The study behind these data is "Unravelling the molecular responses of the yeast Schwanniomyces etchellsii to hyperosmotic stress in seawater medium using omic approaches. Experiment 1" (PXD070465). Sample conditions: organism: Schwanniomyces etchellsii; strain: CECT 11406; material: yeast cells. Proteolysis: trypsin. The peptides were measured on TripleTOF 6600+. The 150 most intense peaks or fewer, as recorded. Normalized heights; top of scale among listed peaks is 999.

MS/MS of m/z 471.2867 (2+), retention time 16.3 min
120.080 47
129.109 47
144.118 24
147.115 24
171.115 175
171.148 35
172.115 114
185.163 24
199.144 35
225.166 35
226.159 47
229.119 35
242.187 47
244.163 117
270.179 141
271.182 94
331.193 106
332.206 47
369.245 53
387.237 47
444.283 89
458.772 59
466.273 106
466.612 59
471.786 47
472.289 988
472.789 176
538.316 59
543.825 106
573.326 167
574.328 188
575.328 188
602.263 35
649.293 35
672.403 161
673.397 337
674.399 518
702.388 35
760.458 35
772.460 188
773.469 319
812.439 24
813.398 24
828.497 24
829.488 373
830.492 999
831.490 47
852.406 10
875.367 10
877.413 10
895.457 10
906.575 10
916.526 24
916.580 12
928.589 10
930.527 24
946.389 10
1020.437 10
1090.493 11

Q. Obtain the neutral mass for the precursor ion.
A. The neutral mass is 940.559 Da, from (m/z − 1.00728) × 2.

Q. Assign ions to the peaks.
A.
147.115 y1
244.163 y2
331.193 y3
444.283 y4
573.326 y5
672.403 y6
828.497 y8
171.115 b2
270.179 b3
369.245 b4
242.187 a3

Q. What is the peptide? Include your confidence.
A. IGVVEISPK 0.99

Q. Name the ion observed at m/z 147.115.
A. m/z 147.115 is labelled y1, which refers to the last residue (K), charge 1+.

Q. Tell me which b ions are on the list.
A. b2, b3 and b4.